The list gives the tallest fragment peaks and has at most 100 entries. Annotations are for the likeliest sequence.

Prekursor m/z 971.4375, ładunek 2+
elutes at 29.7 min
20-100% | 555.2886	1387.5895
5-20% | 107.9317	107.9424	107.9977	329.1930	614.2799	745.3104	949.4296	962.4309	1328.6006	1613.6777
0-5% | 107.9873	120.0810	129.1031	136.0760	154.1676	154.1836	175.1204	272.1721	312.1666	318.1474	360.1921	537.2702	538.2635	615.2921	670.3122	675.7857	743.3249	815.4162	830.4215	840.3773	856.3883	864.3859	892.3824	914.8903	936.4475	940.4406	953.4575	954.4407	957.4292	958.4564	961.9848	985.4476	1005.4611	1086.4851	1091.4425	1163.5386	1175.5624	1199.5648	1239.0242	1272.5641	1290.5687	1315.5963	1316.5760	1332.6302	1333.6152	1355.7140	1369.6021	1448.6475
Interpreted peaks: 120.0810 is Imm-F, 175.1204 is y1, 745.3104 is y6, 892.3824 is y7, 962.4309 is parent-H2O++, 1005.4611 is y8, 1163.5386 is y10
Peptide matches: {"ATFTDENGTLFPDNDER": "90%"}
Formula: C82H120N22O33 | Theoretical neutral mass: 1940.8388 Da | Explained intensity: 8% | Backbone bonds with an ion: 5 of 16 | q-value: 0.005 | Organism: Cellulophaga lytica | Observed mass: 1940.860 Da

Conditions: The study's record names Cellulophaga lytica and Pseudosulfitobacter pseudonitzschiae. The sample: material: cells from agar colonies; medium: RMAR agar (1.2% agar). Proteolysis was carried out with trypsin. Spectra were recorded on Orbitrap Exploris 480 using HCD fragmentation.